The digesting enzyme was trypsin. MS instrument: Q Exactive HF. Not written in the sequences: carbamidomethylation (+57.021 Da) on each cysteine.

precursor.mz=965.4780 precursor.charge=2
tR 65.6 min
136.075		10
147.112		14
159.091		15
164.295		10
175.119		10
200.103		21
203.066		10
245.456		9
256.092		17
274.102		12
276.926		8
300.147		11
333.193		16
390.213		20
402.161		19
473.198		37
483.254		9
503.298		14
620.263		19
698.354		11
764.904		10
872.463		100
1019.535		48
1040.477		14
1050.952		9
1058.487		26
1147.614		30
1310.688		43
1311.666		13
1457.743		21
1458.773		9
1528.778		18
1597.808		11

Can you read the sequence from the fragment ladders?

For precursor m/z 965.4780 and charge 2+: neutral mass 1928.941 Da.

y series | from C-terminus | start H2O + H+ (19.018):
y1 147.112: +128.094 = K
y2 333.193: +186.081 = W
y3 390.213: +57.020 = G
y4 503.298: +113.085 = L/I
y ion 872.463: +369.165 = a gap that this step does not resolve
y ion 1019.535: +147.072 = F
y ion 1147.614: +128.079 = K
y ion 1310.688: +163.074 = Y
y ion 1457.743: +147.055 = F
y ion 1528.778: +71.035 = A
From the end of the y ladder to the whole peptide (MH+): 401.17 = a gap that this step does not resolve

b ladder from the N-terminus, baseline proton = 1.007:
b2 203.066: +202.059 = a mass that would fit A + M, or D + S
b3 274.102: +71.036 = A
b4 402.161: +128.059 = Q
b5 473.198: +71.037 = A
b6 620.263: +147.065 = F
b ion 1058.487: +438.224 = a gap that this step does not resolve

What the steps support is [202.059]AQAFYKF[369.165]LGWK; they leave the rest open. Each L may be isoleucine.

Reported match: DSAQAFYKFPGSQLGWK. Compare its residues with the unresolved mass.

DS weighs 202.059, for the gap of 202.059.
PGSQ weighs 369.165, for the gap of 369.165.
Its calculated mass is 1928.942 Da, and the precursor gives 1928.941.

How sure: 99%
Assignments:
- imm. Y, 136.075
- y1, 147.112
- imm. W, 159.091
- internal AQ, 200.103
- b2, 203.066
- b3-18, 256.092
- b3, 274.102
- y2, 333.193
- y3, 390.213
- b4, 402.161
- b5, 473.198
- internal PGSQL, 483.254
- y4, 503.298
- b6, 620.263
- y13^2, 764.904
- y8, 872.463
- y9, 1019.535
- b9-18, 1040.477
- b9, 1058.487
- y10, 1147.614
- y11, 1310.688
- y12, 1457.743
- y13, 1528.778